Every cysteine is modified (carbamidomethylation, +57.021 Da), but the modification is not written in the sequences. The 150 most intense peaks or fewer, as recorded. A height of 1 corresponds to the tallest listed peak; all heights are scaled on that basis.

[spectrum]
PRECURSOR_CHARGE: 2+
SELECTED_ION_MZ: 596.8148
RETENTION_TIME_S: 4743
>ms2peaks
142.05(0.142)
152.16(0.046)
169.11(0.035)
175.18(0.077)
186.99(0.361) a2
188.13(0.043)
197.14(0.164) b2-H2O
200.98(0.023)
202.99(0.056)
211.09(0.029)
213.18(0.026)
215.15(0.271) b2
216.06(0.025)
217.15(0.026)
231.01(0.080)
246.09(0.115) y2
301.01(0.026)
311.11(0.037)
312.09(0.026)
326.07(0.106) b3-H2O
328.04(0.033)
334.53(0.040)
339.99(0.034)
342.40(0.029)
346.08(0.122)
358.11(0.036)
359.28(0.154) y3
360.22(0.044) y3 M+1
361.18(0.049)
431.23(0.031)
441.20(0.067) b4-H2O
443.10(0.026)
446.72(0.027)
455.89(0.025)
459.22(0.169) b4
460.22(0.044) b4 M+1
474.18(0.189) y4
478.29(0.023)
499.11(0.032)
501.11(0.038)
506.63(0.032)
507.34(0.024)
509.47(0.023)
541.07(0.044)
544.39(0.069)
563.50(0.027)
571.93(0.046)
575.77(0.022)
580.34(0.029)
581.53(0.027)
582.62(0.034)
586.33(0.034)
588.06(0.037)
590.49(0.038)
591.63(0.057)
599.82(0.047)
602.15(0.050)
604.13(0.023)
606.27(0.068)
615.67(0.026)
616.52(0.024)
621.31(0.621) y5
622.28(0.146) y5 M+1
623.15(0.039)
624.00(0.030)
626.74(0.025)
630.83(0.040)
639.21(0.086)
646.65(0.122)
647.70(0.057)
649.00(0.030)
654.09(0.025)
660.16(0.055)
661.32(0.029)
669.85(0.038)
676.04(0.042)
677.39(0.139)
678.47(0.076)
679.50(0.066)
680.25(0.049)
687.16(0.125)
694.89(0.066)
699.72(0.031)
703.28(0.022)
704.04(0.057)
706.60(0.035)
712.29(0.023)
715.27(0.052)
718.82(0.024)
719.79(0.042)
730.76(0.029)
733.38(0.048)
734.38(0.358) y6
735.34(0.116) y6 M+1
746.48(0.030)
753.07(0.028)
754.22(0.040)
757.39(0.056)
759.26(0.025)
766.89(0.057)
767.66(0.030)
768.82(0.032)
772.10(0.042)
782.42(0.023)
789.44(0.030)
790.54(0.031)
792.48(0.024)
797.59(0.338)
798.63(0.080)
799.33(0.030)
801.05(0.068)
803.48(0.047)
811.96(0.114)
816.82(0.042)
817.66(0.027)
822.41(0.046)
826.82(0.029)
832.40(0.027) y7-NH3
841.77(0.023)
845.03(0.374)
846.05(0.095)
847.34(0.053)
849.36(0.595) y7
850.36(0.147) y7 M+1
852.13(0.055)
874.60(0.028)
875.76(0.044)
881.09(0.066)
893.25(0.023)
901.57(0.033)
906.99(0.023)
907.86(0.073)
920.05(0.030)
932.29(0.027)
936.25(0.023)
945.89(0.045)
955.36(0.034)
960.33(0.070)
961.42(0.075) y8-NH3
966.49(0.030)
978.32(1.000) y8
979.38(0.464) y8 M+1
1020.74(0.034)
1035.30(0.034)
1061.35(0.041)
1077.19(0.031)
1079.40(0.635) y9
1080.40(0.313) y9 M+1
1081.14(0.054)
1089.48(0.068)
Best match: ITEDIFDIAR
Reliability: 99%
Not ruled out: none
Modified residues: none; Elemental formula: C53H85N13O18; Monoisotopic mass: 1191.6136 Da; Mass error: +1.3 ppm; Bonds covered: 8 of 9; Species: Filifactor alocis; Observed mass: 1191.615 Da

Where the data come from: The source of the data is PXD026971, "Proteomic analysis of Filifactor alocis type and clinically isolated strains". This sample is of Filifactor alocis origin. Recorded for this sample: material: cells; medium: fastidious anaerobe agar; time: 3 days; extract: tryptic digest (PreOmics iST). The protease here was trypsin. Fragmentation: HCD; instrument: Orbitrap Fusion. MS2 resolution: low (0.5 m/z tolerance).